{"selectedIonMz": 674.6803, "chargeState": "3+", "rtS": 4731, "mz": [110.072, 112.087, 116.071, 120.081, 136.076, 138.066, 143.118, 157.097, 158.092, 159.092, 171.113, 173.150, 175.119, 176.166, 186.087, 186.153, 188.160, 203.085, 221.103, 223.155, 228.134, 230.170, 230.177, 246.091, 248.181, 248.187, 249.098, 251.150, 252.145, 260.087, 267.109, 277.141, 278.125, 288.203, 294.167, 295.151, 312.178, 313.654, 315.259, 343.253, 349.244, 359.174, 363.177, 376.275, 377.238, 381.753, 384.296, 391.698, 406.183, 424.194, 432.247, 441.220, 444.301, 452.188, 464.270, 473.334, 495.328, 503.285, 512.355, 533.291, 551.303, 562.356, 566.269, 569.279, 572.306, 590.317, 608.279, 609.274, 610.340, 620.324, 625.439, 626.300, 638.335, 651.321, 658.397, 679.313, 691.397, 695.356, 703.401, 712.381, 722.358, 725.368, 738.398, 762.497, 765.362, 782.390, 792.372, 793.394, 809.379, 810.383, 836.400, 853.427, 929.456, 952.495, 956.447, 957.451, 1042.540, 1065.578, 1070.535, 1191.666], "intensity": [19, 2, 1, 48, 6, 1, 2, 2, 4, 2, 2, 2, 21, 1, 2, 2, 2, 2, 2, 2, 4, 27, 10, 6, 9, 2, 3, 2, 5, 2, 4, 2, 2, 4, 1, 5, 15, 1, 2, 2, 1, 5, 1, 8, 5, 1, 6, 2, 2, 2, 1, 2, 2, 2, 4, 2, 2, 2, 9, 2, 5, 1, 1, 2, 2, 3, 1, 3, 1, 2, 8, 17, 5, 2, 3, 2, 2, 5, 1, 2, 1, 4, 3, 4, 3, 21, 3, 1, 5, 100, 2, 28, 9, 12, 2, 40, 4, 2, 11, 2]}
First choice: [+229.1629]-FSSSGDFLVAGVGQEHR (99%)
Mods: a TMT 6/10/11-plex tag on the N-terminus
Molecular formula: C86[13C]4H137N24[15N]O28
Cleavages seen: 16 of 16
Organism: Homo sapiens
Observed mass: 2021.019 Da
Peak identities: 110.072 = H immonium; 112.087 = R-NH3 immonium; 120.081 = F immonium; 143.118 = VA-CO internal; 157.097 = GV internal; 158.092 = y1-NH3; 171.113 = VA internal; 175.119 = y1; 186.087 = GQ internal; 228.134 = VAG internal; 230.170 = tag ion; 249.098 = EH-H2O internal; 260.087 = SGD internal; 267.109 = EH internal; 294.167 = y2-H2O; 295.151 = y2-NH3; 312.178 = y2; 313.654 = y5^2; 349.244 = a1; 377.238 = b1; 391.698 = y7^2; 424.194 = y3-NH3; 441.220 = y3; 452.188 = GQEH internal; 464.270 = b2; 533.291 = y10^2; 551.303 = b3; 569.279 = y4; 609.274 = y5-NH3; 610.340 = a4; 620.324 = b4-H2O; 626.300 = y5; 638.335 = b4; 695.356 = b5; 725.368 = y6; 765.362 = y7-NH3; 782.390 = y7; 792.372 = b6-H2O; 810.383 = b6; 836.400 = y8-NH3; 853.427 = y8; 929.456 = a7; 952.495 = y9; 957.451 = b7; 1042.540 = a8; 1065.578 = y10; 1070.535 = b8

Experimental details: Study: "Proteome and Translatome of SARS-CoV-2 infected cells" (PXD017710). Sample organism: Homo sapiens. Sample conditions: run type: fraction series; material: cells; fraction: 5. Proteolysis was carried out with trypsin. Data were collected with HCD fragmentation on Q Exactive HF.